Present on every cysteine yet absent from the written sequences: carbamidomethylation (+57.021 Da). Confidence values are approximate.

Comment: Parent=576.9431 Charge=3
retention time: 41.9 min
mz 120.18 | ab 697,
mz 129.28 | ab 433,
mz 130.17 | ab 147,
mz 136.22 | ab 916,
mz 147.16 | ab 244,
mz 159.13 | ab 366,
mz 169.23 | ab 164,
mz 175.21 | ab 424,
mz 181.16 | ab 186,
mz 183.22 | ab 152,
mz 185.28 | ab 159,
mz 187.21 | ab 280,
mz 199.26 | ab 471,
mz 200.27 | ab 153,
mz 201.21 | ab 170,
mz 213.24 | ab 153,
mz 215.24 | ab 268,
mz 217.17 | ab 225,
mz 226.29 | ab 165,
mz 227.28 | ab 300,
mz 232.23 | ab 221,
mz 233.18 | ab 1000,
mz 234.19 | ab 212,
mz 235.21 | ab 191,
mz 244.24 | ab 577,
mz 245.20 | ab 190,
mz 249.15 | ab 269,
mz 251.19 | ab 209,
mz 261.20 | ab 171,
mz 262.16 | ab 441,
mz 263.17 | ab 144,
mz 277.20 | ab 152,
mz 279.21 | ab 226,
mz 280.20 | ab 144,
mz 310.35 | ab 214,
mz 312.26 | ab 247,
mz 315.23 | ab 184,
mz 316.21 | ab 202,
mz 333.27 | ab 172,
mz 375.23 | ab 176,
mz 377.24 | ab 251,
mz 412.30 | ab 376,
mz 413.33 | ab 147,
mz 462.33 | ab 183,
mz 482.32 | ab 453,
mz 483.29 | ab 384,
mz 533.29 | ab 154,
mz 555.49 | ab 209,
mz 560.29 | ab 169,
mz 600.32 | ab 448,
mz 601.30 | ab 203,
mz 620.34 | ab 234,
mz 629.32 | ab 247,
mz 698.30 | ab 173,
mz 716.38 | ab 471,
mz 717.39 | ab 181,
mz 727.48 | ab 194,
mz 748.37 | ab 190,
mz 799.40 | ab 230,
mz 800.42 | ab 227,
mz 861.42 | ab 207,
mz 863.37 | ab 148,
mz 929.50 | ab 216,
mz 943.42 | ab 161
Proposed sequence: CVNM(ox)VADLW(kyn)HAPAPK (85%)
Mods: oxidation on M4 and oxidation to kynurenine on W9
Calculated monoisotopic mass: 1727.8123 Da
Precursor mass error: -2.8 ppm
Cleavages seen: 7 of 14
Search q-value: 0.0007
Observed mass: 1727.807 Da
Ion assignments:
- 147.16: y1
- 244.24: y2
- 315.23: y3
- 412.30: y4
- 483.29: y5
- 620.34: y6
- 462.33: y8^2
- 232.23: a2
- 555.49: y10^2 or b9^2
- 413.33: y4 M+1

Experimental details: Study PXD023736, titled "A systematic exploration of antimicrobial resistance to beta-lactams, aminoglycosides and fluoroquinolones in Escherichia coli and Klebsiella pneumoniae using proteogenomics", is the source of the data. The sample analysed here came from Escherichia coli. Protease: trypsin. MS/MS on Orbitrap Fusion Lumos, fragmentation by HCD. Low-resolution MS/MS; allow 0.5 m/z on fragment masses.